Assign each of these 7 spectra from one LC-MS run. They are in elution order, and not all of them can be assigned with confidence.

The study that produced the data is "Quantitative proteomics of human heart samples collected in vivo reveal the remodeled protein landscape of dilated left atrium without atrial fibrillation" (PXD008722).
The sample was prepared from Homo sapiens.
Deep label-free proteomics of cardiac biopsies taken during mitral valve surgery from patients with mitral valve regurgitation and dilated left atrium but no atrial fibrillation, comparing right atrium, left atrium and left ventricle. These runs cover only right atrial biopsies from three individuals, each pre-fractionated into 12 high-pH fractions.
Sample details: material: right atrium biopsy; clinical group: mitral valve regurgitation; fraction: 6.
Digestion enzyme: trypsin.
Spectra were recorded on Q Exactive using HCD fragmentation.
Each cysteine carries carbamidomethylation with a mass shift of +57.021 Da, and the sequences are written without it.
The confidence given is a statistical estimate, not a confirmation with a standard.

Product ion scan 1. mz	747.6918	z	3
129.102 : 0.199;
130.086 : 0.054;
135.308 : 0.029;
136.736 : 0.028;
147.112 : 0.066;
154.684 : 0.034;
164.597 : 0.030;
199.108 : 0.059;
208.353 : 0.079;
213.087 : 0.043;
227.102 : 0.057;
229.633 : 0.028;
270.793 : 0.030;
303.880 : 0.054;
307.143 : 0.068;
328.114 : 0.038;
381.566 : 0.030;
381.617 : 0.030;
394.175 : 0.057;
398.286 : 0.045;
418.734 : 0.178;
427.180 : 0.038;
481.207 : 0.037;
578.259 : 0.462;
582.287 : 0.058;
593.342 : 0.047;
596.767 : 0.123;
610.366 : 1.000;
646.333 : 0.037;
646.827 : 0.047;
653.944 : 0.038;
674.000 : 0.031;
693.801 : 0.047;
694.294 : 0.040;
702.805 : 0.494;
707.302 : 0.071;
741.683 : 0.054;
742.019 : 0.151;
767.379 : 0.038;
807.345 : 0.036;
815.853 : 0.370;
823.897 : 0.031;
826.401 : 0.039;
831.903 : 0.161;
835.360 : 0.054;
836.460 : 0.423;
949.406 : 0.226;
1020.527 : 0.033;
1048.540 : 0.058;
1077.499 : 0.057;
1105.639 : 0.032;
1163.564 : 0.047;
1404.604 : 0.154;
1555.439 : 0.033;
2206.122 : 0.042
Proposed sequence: RLKPDPEPDDKNQEPSSCK at M+1 (0.99)
Monoisotopic mass: 2239.0539 Da
Explained intensity: 87%
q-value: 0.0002
Protein match: PSME3-interacting protein (PSME3IP1, Q9GZU8)
Measured neutral mass: 2240.054 Da (M+1 peak)
Ions assigned: y1-H2O (129.10), y1-NH3 (130.09), y1 (147.11), PE-CO internal (199.11), PD internal (213.09), PE internal (227.10), y2 (307.14), PDD internal (328.11), y3 (394.18), b3 (398.29), b7++ (418.73), y4 (481.21), y5 (578.26), b10++ (582.29), b5-NH3 (593.34), y10++ (596.77), b5 (610.37), b11++ (646.33), y12-H2O++ (693.80), y12-NH3++ (694.29), y12++ (702.81), y6 (707.30), parent-NH3+++ (741.68), parent-NH3+++ 13C (742.02), b13++ (767.38), y14-NH3++ (807.35), y14++ (815.85), b14++ (831.90), y7 (835.36), b7 (836.46), y8 (949.41), b9 (1048.54), y9 (1077.50), b10 (1163.56), y12 (1404.60)

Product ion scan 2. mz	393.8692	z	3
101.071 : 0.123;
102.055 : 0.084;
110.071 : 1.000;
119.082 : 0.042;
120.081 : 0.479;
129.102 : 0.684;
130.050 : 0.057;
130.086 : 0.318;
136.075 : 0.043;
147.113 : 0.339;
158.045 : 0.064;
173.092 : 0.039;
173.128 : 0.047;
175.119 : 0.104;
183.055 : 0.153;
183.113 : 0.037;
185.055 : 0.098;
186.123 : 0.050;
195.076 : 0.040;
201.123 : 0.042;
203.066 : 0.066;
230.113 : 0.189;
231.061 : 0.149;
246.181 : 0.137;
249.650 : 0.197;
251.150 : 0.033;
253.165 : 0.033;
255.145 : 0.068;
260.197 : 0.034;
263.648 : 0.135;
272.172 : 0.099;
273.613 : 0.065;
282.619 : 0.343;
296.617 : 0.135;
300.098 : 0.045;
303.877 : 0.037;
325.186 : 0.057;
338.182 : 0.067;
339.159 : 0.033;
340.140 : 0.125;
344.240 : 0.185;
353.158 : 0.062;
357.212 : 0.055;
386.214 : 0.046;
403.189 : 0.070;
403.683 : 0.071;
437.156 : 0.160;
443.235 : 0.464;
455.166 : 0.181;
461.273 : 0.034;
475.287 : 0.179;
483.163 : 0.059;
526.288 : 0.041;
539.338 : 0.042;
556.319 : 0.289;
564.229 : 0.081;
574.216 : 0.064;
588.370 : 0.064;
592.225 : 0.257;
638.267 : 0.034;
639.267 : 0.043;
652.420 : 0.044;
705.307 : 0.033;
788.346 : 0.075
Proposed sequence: HW(+15.99)DHLTQVK (0.70)
Measured neutral mass: 1178.586 Da
Ions assigned: immonium Q (101.07), immonium H (110.07), y1-H2O (129.10), y1-NH3 (130.09), y1 (147.11), y2 (246.18), b4++ (296.62), b2 (340.14), b5++ (353.16), y3-NH3 (357.21), b6++ (403.68), b3-H2O (437.16), b3 (455.17), y4 (475.29), a4 (564.23), b4-H2O (574.22), y5 (588.37), b4 (592.23), b5 (705.31), b6-H2O (788.35)

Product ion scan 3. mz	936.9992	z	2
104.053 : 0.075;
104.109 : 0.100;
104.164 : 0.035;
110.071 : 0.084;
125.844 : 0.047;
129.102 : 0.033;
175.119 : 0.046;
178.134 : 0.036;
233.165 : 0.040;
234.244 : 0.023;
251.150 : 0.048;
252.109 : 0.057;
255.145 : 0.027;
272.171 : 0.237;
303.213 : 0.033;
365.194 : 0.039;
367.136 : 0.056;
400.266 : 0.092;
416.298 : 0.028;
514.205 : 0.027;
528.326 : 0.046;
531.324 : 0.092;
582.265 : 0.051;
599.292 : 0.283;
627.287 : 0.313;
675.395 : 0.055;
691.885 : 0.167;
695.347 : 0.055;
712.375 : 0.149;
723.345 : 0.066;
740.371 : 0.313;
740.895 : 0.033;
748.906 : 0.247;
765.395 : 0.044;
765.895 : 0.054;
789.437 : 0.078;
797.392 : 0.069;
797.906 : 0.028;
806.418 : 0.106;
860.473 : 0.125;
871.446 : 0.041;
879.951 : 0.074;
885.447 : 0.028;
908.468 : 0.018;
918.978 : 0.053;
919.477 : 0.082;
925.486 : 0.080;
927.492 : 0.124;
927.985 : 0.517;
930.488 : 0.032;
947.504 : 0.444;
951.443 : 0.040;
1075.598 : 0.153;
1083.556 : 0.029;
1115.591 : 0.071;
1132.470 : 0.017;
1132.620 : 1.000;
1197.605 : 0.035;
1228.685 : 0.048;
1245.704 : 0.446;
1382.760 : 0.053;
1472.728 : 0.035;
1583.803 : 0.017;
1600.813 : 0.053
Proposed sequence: LFDNHLGKSANFQKPR at M+1 (0.99)
Monoisotopic mass: 1870.9802 Da
Explained intensity: 86%
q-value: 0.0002
Protein match: Myosin-7 (MYH7, P12883)
Measured neutral mass: 1871.984 Da (M+1 peak)
Ions assigned: immonium H (110.07), y1 (175.12), a2 (233.17), HL internal (251.15), NH internal (252.11), y2-NH3 (255.15), y2 (272.17), NHL internal (365.19), DNH internal (367.14), y3 (400.27), FDNH internal (514.21), y4 (528.33), a5 (599.29), b5 (627.29), y5 (675.40), y12++ (691.89), a6 (712.38), b6-NH3 (723.35), b6 (740.37), y13++ (748.91), y6 (789.44), b7 (797.39), y14-NH3++ (797.91), y14++ (806.42), y7 (860.47), y15-NH3++ (871.45), y15++ (879.95), b8-NH3 (908.47), b8 (925.49), parent-H2O++ (927.49), parent-NH3++ (927.99), y8 (947.50), y9 (1075.60), b10 (1083.56), y10-NH3 (1115.59), y10 (1132.62), b11 (1197.61), y11-NH3 (1228.69), y11 (1245.70), y12 (1382.76), b13 (1472.73), b14-NH3 (1583.80), b14 (1600.81)

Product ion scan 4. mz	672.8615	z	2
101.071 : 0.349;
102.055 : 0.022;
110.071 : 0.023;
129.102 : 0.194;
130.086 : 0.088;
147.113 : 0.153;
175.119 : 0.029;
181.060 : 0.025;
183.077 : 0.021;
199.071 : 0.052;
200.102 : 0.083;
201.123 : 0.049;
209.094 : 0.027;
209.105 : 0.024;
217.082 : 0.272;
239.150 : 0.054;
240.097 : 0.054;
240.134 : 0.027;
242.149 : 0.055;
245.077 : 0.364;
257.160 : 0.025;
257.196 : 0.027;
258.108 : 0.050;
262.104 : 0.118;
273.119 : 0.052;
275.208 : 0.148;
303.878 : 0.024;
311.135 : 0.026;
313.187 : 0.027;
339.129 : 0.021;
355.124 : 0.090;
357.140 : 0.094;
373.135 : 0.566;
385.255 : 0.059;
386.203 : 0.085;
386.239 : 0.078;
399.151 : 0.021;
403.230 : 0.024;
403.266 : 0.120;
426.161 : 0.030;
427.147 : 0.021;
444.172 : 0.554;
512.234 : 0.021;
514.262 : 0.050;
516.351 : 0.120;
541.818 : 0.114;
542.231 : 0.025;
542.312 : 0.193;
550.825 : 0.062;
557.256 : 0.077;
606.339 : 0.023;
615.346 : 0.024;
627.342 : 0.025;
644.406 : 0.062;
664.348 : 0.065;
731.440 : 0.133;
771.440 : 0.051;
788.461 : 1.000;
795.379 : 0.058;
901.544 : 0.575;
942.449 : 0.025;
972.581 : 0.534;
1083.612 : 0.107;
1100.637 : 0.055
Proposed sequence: DEQALGSQLQKK (0.99)
Monoisotopic mass: 1343.7045 Da
Explained intensity: 89%
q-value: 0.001
Protein match: Myosin-7 (MYH7, P12883)
Measured neutral mass: 1343.708 Da
Ions assigned: immonium Q (101.07), immonium E (102.06), y1-H2O (129.10), y1-NH3 (130.09), y1 (147.11), QA internal (200.10), a2 (217.08), EQ-H2O internal (240.10), QL internal (242.15), b2 (245.08), QK internal (257.16), y2-H2O (257.20), EQ internal (258.11), GSQ internal (273.12), y2 (275.21), QAL internal (313.19), b3-H2O (355.12), b3 (373.14), y3-H2O (385.26), LGSQ internal (386.20), y3-NH3 (386.24), y3 (403.27), b4-H2O (426.16), b4-NH3 (427.15), b4 (444.17), y4 (516.35), y10-H2O++ (541.82), y10-NH3++ (542.31), y10++ (550.83), b5 (557.26), y11-H2O++ (606.34), y11++ (615.35), y5 (644.41), parent-NH3++ (664.35), y6 (731.44), y7-NH3 (771.44), y7 (788.46), y8 (901.54), b9 (942.45), y9 (972.58), y10-NH3 (1083.61), y10 (1100.64)

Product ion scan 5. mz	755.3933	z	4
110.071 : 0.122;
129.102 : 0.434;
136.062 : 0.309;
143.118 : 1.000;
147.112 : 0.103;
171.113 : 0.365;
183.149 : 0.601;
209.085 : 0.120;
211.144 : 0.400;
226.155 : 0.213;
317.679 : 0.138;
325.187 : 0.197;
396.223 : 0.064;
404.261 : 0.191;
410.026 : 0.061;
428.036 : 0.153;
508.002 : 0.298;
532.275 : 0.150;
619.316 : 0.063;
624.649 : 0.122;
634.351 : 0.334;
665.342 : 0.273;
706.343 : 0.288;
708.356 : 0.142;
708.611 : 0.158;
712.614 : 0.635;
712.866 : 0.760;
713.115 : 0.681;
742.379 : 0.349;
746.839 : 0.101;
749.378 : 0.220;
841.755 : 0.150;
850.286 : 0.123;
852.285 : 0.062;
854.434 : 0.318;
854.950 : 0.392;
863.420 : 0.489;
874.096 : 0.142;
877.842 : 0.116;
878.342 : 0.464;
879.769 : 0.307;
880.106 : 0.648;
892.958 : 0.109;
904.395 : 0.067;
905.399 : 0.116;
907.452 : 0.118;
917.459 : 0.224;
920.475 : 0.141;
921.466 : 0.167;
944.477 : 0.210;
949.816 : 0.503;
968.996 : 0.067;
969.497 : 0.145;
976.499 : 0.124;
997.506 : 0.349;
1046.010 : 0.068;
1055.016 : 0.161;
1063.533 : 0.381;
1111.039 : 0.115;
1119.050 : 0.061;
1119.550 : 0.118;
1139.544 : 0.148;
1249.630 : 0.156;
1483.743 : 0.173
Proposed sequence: AVPLNASKQDGPMPKPHSVSLNDTETRK at M+1 (0.99)
Monoisotopic mass: 3016.5400 Da
Explained intensity: 75%
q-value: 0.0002
Protein match: Vesicle-associated membrane protein-associated protein A (VAPA, Q9P0L0)
Measured neutral mass: 3017.544 Da (M+1 peak)
Ions assigned: immonium H (110.07), y1-H2O (129.10), a2 (143.12), y1 (147.11), b2 (171.11), PL-CO internal (183.15), PL internal (211.14), PK internal (226.16), y5++ (317.68), PLN internal (325.19), PLNA internal (396.22), y3 (404.26), y9++ (532.28), b18+++ (619.32), y5 (634.35), y18+++ (665.34), y26++++ (712.61), y26++++ 13C (712.87), y26++++ 13C2 (713.12), y13++ (742.38), y6 (749.38), y23+++ (841.76), y15++ (854.95), y7 (863.42), y24+++ (879.77), y24+++ 13C (880.11), y25+++ (917.46), y16++ (920.48), y26+++ (949.82), y17++ (969.00), b19-NH3++ (969.50), y8 (976.50), y18++ (997.51), y19-H2O++ (1046.01), y19++ (1055.02), y9 (1063.53), y20++ (1119.05), y20++ 13C (1119.55), y11 (1249.63), y13 (1483.74)

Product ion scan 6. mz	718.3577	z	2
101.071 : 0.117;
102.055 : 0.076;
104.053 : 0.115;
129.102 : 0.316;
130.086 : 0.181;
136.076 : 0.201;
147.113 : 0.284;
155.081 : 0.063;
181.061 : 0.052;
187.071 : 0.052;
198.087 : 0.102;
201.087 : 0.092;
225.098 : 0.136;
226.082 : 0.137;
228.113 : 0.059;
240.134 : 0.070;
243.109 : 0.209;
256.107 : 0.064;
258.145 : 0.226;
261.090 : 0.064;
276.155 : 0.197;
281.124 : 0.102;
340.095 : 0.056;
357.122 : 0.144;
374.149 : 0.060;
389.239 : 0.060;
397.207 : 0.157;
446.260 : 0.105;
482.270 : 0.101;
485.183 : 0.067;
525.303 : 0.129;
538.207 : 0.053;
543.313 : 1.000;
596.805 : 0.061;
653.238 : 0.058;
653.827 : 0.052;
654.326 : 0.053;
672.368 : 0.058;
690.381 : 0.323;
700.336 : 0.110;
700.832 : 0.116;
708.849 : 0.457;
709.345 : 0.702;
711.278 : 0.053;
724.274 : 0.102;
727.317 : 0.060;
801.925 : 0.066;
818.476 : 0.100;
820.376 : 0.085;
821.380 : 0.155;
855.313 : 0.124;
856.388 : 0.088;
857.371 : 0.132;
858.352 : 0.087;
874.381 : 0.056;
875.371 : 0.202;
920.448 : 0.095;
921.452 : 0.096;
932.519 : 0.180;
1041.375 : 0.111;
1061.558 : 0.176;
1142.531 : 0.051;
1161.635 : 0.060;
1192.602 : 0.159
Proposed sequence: QNMENKFPGLEK at M+1 (0.99)
Monoisotopic mass: 1433.6973 Da
Explained intensity: 72%
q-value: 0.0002
Protein match: Inositol polyphosphate 1-phosphatase (INPP1, P49441)
Measured neutral mass: 1434.701 Da (M+1 peak)
Ions assigned: a1 (101.07), immonium E (102.06), immonium M (104.05), y1-H2O (129.10), y1-NH3 (130.09), y1 (147.11), PG internal (155.08), b2-H2O (225.10), b2-NH3 (226.08), b2 (243.11), y2-H2O (258.15), ME internal (261.09), y2 (276.16), b3-NH3 (357.12), b3 (374.15), y3 (389.24), PGLE internal (397.21), y4 (446.26), b4-H2O (485.18), y5-H2O (525.30), y5 (543.31), y10++ (596.81), y11++ (653.83), y11++ 13C (654.33), y6-H2O (672.37), y6 (690.38), parent-H2O++ (708.85), parent-NH3++ (709.35), b6-H2O (727.32), y7 (818.48), b7-H2O (874.38), b7-NH3 (875.37), y8 (932.52), y9 (1061.56), b10-NH3 (1142.53), y10 (1192.60)

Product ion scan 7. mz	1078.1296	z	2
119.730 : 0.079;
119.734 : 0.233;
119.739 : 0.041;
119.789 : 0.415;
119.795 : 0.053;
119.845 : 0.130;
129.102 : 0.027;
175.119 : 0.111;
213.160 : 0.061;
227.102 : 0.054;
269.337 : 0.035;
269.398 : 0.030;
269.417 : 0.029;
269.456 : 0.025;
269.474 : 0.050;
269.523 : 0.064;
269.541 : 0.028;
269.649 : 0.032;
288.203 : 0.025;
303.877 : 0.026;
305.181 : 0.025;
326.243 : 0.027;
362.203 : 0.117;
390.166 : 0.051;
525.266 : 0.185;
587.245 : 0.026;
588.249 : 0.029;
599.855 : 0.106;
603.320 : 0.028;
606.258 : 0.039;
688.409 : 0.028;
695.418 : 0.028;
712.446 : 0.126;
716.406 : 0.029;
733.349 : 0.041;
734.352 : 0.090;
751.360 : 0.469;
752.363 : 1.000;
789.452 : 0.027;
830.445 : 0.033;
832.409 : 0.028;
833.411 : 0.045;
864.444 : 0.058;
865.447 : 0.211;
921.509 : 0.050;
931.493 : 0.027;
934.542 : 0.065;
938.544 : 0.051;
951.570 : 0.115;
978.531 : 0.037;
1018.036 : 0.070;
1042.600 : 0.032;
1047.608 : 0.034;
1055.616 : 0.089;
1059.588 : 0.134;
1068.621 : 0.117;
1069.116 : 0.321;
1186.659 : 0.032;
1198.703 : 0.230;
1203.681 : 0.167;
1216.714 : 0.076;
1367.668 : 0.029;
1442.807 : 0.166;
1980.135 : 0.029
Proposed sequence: VKLQSRPAAPPAPGPGQLTLR at M+1 (0.90)
Monoisotopic mass: 2153.2433 Da
Explained intensity: 29%
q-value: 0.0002
Protein match: Synaptic vesicle membrane protein VAT-1 homolog (VAT1, Q99536)
Measured neutral mass: 2154.245 Da (M+1 peak)
Ions assigned: y1 (175.12), y2 (288.20), b12-H2O++ (599.86), b6-NH3 (695.42), b6 (712.45), y9-NH3 (921.51), b9-NH3 (934.54), y9 (938.54), b9 (951.57), parent-H2O++ (1068.62), parent-NH3++ (1069.12), y12-NH3 (1186.66), b12-H2O (1198.70), y12 (1203.68), b12 (1216.71), y15 (1442.81), b20 (1980.14)